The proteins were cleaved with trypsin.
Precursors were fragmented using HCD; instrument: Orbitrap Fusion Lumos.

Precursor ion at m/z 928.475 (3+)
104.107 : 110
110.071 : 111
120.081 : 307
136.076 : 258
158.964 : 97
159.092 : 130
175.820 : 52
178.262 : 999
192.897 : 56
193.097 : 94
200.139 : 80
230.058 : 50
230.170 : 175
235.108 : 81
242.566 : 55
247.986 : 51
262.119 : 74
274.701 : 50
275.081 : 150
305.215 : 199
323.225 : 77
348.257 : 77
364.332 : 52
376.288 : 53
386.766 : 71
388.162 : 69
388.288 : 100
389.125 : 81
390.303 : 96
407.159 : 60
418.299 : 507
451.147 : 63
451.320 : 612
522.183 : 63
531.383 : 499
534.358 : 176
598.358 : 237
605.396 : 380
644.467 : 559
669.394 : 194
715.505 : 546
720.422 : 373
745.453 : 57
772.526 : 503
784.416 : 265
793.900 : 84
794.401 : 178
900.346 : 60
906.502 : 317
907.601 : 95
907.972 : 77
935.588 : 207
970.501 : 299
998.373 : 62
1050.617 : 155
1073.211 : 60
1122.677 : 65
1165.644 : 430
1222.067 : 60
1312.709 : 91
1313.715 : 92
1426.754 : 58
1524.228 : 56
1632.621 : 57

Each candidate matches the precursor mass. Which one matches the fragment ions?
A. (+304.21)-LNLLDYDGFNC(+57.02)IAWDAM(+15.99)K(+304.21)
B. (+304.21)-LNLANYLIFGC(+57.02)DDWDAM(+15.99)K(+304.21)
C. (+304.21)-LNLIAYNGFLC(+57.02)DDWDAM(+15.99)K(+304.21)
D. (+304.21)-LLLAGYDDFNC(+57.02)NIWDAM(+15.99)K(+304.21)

(+304.21)-LLLAGYDDFNC(+57.02)NIWDAM(+15.99)K(+304.21), choice D.

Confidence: 0.99
Fragment ions:
* 451.32 = y1
* 644.47 = b3
* 715.51 = b4
* 418.30 = b1
* 772.53 = b5
* 531.38 = b2
* 1165.64 = b8
* 605.40 = y3-CH4SO
* 720.42 = y4-CH4SO
* 906.50 = y5-CH4SO
* 120.08 = imm(F)
* 970.50 = y5
* 784.42 = y4
* 136.08 = imm(Y)
* 598.36 = y2
* 935.59 = b6
* 305.22 = whole tag
* 669.39 = y3
* 534.36 = y2-CH4SO
* 1050.62 = b7
* 275.08 = int NC(+57.02)
* 159.09 = imm(W)
* 390.30 = a1
* 907.60 = a6
* 1313.72 = b9 13C
* 1312.71 = b9
* 389.13 = int NC(+57.02)N
* 262.12 = int FN
* 388.16 = int C(+57.02)NI
* 451.15 = int GYDD
* 407.16 = int AGYD
* 1426.75 = b10